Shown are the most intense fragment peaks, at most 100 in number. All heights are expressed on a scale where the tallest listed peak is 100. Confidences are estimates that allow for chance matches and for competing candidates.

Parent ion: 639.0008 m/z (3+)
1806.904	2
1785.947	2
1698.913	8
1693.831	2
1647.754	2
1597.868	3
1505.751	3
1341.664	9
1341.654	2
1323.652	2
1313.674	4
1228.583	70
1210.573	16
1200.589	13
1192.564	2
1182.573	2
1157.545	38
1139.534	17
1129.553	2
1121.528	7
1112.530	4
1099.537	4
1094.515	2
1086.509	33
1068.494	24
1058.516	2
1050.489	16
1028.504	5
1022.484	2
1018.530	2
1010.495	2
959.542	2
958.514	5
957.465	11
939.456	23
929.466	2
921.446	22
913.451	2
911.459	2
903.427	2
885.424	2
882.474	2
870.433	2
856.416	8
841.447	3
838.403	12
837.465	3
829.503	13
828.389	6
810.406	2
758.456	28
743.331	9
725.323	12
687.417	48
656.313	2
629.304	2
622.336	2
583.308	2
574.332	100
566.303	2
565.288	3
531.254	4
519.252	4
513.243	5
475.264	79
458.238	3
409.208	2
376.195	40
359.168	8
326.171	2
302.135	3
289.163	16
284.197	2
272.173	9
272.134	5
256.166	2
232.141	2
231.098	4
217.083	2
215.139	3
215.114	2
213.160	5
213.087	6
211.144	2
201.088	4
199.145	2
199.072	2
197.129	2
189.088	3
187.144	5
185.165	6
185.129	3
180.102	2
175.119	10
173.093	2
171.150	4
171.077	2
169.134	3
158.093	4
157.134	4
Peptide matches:
- ESTGRPDLTEAAIVVSGGR (99%)
Elemental formula: C79H135N25O30
Calculated monoisotopic mass: 1913.9807 Da
Mass error: -0.1 ppm
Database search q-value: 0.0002
Precursor neutral mass: 1913.981 Da
Interpreted peaks:
mz,ion
175.119,y1
232.141,y2
289.163,y3
376.195,y4
475.264,y5
574.332,y6
687.417,y7
758.456,y8
1597.868,y16
1698.913,y17
1785.947,y18
217.083,b2
531.254,b5
743.331,b7
856.416,b8
957.465,b9
1086.509,b10
1157.545,b11
1228.583,b12
1341.664,b13
158.093,y1-NH3
215.114,y2-NH3
272.134,y3-NH3
359.168,y4-NH3
458.238,y5-NH3
841.447,y17-NH3++
199.072,b2-H2O
513.243,b5-H2O
725.323,b7-H2O
838.403,b8-H2O
939.456,b9-H2O
1068.494,b10-H2O
1139.534,b11-H2O
1210.573,b12-H2O
1323.652,b13-H2O
189.088,a2
929.466,a9
1058.516,a10
1129.553,a11
1200.589,a12
1313.674,a13
157.134,internal AI-CO
171.150,internal VV-CO
173.093,internal EA-CO
185.129,internal AI
185.165,internal IV-CO
187.144,internal LT-CO
197.129,internal LT-H2O
199.145,internal VV
201.088,internal EA
213.087,internal PD
213.160,internal IV
215.139,internal LT
231.098,internal TE
256.166,internal AAI
284.197,internal AIV
302.135,internal TEA
326.171,internal PDL

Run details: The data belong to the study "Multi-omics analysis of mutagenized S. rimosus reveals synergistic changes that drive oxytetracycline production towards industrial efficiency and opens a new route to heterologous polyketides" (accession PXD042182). The material is from Streptomyces rimosus subsp. rimosus. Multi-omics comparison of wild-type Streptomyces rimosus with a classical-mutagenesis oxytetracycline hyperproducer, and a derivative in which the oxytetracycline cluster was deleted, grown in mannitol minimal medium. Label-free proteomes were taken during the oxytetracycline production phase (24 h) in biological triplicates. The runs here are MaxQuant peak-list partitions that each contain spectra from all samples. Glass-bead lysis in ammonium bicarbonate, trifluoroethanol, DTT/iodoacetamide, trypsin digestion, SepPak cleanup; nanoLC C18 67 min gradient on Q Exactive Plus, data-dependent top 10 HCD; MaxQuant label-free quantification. Digestion protease: trypsin. Charge deconvolution was applied to those fragments whose charge was readable.